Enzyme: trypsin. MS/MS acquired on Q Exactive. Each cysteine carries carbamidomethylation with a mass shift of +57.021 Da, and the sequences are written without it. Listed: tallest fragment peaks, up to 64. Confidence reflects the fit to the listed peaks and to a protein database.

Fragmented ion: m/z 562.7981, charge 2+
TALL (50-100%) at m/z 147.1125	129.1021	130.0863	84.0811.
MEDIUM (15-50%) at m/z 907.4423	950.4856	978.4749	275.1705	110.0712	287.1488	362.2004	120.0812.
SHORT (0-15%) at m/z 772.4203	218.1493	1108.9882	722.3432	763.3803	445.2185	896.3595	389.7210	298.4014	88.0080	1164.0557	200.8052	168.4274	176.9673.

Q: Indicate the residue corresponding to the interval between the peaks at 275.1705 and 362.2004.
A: gap=87.0299; residue=serine (S); residue mass=87.0320

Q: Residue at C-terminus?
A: K, lysine.

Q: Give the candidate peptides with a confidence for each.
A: FRVLCSSGAK
Assignment confidence: near certain, 99%

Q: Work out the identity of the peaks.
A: {"84.0811": "K-NH3 immonium", "120.0812": "F immonium", "129.1021": "y1-H2O", "130.0863": "y1-NH3", "147.1125": "y1", "218.1493": "y2", "275.1705": "y3", "287.1488": "b2-NH3", "362.2004": "y4", "445.2185": "b8-H2O++", "722.3432": "y7", "763.3803": "b6", "907.4423": "b8", "950.4856": "a9", "978.4749": "b9"}

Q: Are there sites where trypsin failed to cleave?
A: 1: after R2.

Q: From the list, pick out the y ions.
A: y1, y2, y3, y4 and y7.

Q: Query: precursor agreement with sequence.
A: Theoretical m/z = 562.7977, thus error = +0.7 ppm.

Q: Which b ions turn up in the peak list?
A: b6, b8 and b9.